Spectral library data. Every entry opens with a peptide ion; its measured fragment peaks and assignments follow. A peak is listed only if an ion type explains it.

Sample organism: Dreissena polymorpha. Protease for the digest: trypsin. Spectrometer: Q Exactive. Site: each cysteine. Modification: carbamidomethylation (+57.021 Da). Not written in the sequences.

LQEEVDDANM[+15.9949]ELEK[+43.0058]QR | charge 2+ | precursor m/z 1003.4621
175.118 86 y1
225.122 15 b2-NH3
241.081 24 internal EE-H2O
242.149 100 b2
258.108 19 internal QE
259.090 25 internal EE
303.177 24 y2
340.150 15 internal EEV-H2O
358.161 21 internal EEV
371.192 63 b3
474.274 22 y3
500.234 27 b4
603.315 23 y4
716.415 15 y5
1292.594 17 y10
1343.618 18 y11-CH4SO
Reliability: probable, 90%